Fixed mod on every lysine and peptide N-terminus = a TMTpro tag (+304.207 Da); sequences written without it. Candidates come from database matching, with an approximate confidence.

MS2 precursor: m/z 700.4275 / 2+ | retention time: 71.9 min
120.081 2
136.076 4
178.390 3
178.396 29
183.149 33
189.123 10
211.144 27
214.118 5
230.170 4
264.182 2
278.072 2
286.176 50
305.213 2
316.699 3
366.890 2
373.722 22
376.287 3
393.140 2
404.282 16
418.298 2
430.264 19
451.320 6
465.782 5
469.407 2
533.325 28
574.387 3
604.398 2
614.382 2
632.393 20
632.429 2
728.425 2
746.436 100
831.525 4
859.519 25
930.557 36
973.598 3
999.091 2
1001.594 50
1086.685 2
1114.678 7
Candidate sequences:
1. VEVNLAAIPLG - almost certain
Monoisotopic mass: 1398.8407 Da; Intensity explained: 79%; Backbone bonds with an ion: 9 of 10; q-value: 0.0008; Measured neutral mass: 1398.840 Da; Specificity: one end was not made by the enzyme
Marked peaks: [(183.149, "IP-28 internal"), (189.123, "y2"), (211.144, "IP internal"), (214.118, "VN internal"), (286.176, "y3"), (305.213, "whole tag"), (376.287, "a1"), (404.282, "b1"), (533.325, "b2"), (604.398, "a3"), (614.382, "b3-18"), (632.393, "b3"), (728.425, "b4-18"), (746.436, "b4"), (831.525, "a5"), (859.519, "b5"), (930.557, "b6"), (973.598, "a7"), (1001.594, "b7"), (1086.685, "a8"), (1114.678, "b8")]

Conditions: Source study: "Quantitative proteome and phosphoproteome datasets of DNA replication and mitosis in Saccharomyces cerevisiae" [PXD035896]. The biological material was derived from Saccharomyces cerevisiae. Cells harvested by centrifugation, rinsed with 20% TCA, digested, TMT-labelled and multiplexed; proteome and phosphopeptide-enriched fractions analysed on Orbitrap Fusion Lumos and Orbitrap Eclipse. Conditions of this sample: strain: W303; material: cells; genotype: wild type; medium: YEPD (yeast extract, peptone, glucose); method: TMT isobaric labelling. Proteins were proteolysed with trypsin. Precursors were fragmented using HCD.